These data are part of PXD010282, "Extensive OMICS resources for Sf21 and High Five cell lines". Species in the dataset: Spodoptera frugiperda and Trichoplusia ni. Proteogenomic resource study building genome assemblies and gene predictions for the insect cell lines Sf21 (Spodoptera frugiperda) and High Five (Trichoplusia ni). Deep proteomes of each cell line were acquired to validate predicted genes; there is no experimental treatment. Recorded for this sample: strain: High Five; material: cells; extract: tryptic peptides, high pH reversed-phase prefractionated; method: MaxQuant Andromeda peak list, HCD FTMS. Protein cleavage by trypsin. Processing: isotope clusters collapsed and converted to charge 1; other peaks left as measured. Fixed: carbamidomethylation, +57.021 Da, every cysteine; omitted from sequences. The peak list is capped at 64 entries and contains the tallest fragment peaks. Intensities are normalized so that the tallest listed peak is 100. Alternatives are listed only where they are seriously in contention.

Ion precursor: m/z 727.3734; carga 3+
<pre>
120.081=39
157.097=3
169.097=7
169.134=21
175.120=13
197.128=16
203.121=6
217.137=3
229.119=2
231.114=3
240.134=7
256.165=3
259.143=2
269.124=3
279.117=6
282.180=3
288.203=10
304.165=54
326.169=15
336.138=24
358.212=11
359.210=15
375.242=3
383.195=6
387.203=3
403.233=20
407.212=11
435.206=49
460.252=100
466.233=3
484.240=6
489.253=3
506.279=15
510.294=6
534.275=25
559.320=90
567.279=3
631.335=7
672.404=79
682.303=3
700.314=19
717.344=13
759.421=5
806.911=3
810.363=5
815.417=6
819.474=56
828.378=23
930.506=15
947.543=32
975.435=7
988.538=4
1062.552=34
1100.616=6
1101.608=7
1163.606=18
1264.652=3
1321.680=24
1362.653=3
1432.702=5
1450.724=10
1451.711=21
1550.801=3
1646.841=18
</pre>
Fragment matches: 175.120 y1 +R | 403.233 y3 +VE | 460.252 y4 +G | 559.320 y5 +V | 672.404 y6 +L | 819.474 y7 +F | 947.543 y8 +Q | 1062.552 y9 +D | 1163.606 y10 +T | 1264.652 y11 +T | 1321.680 y12 +G | 1450.724 y13 +E | 1646.841 y15 +PV | 157.097 b2 +VG | 304.165 b3 +F | 435.206 b4 +M | 534.275 b5 +V | 631.335 b6 +P | 930.506 y8-NH3 | 1432.702 y13-H2O | 717.344 y13-NH3++ | 815.417 y15-NH3++ | 407.212 a4 | 506.279 a5 | 169.134 VP-CO internal | 197.128 VP internal | 203.121 MV-CO internal | 229.119 VE internal | 231.114 MV internal | 256.165 VGV internal | 279.117 FM internal | 326.169 PVE internal | 336.138 GFM internal | 383.195 PVEG internal | 484.240 PVEGT internal | 120.081 F immonium
Putative peptide: VGFMVPVEGTTDQFLVGVER
Conf.: 0.99
Alternative assignments: n/a
Mods: none; Calculated mass: 2179.0983 Da; Precursor mass error: +0.0 ppm; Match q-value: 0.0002; Observed mass: 2179.098 Da; Order not shown by the fragments: V1-G2, V18-E19